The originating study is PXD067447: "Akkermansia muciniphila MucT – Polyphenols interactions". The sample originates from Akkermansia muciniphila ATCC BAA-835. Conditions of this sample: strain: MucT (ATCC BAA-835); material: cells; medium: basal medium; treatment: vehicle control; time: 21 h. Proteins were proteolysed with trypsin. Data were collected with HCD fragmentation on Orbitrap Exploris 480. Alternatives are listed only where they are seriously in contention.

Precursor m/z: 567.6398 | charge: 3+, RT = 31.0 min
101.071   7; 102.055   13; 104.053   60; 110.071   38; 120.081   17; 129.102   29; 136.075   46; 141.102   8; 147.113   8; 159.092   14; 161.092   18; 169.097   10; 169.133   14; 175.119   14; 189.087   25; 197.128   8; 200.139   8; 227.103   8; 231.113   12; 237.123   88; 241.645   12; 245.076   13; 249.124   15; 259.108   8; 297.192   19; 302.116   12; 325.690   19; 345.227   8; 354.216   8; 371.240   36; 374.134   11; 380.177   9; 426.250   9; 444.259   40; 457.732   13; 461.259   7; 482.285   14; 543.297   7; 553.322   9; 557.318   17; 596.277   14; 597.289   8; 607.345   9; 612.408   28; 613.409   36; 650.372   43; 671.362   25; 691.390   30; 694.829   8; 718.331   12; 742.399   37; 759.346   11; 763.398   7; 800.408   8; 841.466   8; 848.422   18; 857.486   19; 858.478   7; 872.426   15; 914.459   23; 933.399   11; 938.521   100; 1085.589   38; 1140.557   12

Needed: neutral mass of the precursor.
Neutral mass = 3 × (m/z − 1.00728) = 1699.898 Da.

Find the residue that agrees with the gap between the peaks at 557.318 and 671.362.
A residue mass of 114.043, that of asparagine (N), matches the observed gap of 114.044.

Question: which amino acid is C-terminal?
R, arginine.

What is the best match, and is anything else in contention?
TSMPAKFPVANWPVR
Confidence: fairly high

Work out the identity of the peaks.
104.053,immonium M
120.081,immonium F
159.092,immonium W
161.092,a2
175.119,y1
189.087,b2
297.192,int. PAK
302.116,b3-H2O
354.216,y3-NH3
371.240,y3
444.259,int. PAKF
461.259,y12³⁺
543.297,y9²⁺
557.318,y4
607.345,y10²⁺
671.362,y5
691.390,y12²⁺
742.399,y6
841.466,y7
938.521,y8
1085.589,y9
Probably mixed in: TYPVDFHYLPPLHDDEELPAHVAR (5+, m/z 567.08): y3 345.227, y4 482.285, y5 553.322, y6 650.372